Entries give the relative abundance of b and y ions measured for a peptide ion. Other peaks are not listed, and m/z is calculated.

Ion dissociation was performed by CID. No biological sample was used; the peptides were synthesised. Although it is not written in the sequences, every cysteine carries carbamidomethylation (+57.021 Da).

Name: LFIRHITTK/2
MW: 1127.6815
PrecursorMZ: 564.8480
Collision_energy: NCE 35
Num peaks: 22
248.160 29 y2
261.160 15 b2
300.179 3 y5^2
334.206 3 b5^2
349.208 49 y3
374.244 4 b3
378.230 3 y6^2
390.748 22 b6^2
434.772 28 y7^2
441.271 25 b7^2
462.292 18 y4
491.795 47 b8^2
508.306 22 y8^2
530.345 26 b4
599.351 16 y5
667.404 30 b5
755.452 19 y6
780.488 100 b6
868.536 33 y7
881.536 63 b7
982.583 36 b8
1015.605 2 y8

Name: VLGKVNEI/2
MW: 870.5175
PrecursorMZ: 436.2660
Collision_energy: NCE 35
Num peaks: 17
132.102 2 y1
213.160 27 b2
249.176 1 b5^2
261.145 1 y2
270.181 1 b3
330.190 1 y6^2
370.719 7 b7^2
375.187 1 y3
386.732 3 y7^2
398.276 1 b4
474.256 1 y4
497.345 1 b5
602.351 1 y5
611.388 2 b6
659.372 100 y6
740.430 15 b7
772.456 8 y7

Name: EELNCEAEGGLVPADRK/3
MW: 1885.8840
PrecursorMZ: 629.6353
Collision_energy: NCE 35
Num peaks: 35
245.143 1 y4^2
259.092 3 b2
293.669 41 y5^2
303.214 3 y2
343.203 13 y6^2
372.177 1 b3
399.745 1 y7^2
418.241 1 y3
428.256 2 y8^2
456.767 16 y9^2
486.219 2 b4
489.278 3 y4
521.288 16 y10^2
556.807 37 y11^2
586.331 12 y5
621.328 26 y12^2
646.250 1 b5
685.399 1 y6
701.343 100 y13^2
758.365 91 y14^2
775.293 1 b6
798.483 1 y7
814.907 33 y15^2
846.330 1 b7
855.505 1 y8
870.896 1 b16^2
879.428 1 y16^2
912.526 1 y9
975.372 1 b8
1032.394 1 b9
1089.415 1 b10
1112.606 1 y11
1202.499 1 b11
1241.648 1 y12
1301.568 1 b12

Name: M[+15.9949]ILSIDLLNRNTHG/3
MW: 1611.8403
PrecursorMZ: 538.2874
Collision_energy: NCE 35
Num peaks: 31
213.098 1 y2
261.127 11 b2
314.146 1 y3
349.670 1 y6^2
374.211 13 b3
406.212 2 y7^2
428.189 1 y4
461.243 1 b4
462.754 16 y8^2
520.268 19 y9^2
574.327 1 b5
576.810 14 y10^2
584.290 1 y5
593.337 1 b10^2
620.326 51 y11^2
650.358 1 b11^2
676.868 100 y12^2
689.354 3 b6
698.333 2 y6
700.882 1 b12^2
733.410 11 y13^2
769.411 1 b13^2
802.438 1 b7
811.417 1 y7
915.522 1 b8
924.501 1 y8
1029.565 1 b9
1039.528 1 y9
1152.612 1 y10
1185.666 1 b10
1239.644 1 y11

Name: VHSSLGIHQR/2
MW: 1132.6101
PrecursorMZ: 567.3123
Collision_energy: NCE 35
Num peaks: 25
175.119 1 y1
237.135 39 b2
262.645 1 b5^2
291.156 1 b6^2
303.178 6 y2
305.675 1 y5^2
324.167 7 b3
362.217 1 y6^2
405.733 1 y7^2
411.199 1 b4
416.227 1 b8^2
440.236 17 y3
449.249 6 y8^2
517.778 41 y9^2
524.283 11 b5
553.320 5 y4
581.304 2 b6
610.342 33 y5
694.388 12 b7
723.426 8 y6
810.458 29 y7
831.447 8 b8
897.490 100 y8
959.506 3 b9
1034.549 1 y9